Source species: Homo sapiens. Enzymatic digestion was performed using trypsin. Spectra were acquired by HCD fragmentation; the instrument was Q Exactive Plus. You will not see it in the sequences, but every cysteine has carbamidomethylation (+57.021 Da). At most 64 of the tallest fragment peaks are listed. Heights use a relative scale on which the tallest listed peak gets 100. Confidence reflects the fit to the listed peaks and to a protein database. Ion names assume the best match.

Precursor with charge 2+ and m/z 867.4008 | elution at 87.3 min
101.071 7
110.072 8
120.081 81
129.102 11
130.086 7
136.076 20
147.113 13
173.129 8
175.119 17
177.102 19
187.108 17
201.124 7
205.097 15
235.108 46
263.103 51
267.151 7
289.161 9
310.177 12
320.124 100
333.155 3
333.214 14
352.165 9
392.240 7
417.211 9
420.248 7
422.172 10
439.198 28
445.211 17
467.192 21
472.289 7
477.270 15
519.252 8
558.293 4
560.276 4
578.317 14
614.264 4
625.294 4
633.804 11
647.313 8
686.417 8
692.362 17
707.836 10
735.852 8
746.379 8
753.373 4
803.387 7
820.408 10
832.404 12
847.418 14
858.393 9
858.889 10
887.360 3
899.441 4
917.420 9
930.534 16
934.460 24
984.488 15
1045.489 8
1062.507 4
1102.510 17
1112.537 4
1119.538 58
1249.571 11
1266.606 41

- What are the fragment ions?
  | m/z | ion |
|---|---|
| 320.124 | b(3) |
| 120.081 | immonium F |
| 177.102 | a(2) |
| 175.119 | y(1) |
| 205.097 | b(2) |
| 984.488 | y(8) |
| 847.418 | y(7) |
| 858.889 | prec-NH3^2 |
| 707.836 | y(12)^2 |
| 289.161 | y(2) |
| 858.393 | prec-H2O^2 |
| 647.313 | y(5) |
| 746.379 | y(6) |
| 519.252 | y(4) |
| 110.072 | immonium H |
| 101.071 | immonium Q |
| 1112.537 | y(9) |
| 887.360 | b(8) |

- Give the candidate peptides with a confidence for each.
  GFDSTNQHTVQTENR [0.99]

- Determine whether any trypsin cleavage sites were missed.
  None.

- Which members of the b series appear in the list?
  b2, b3 and b8.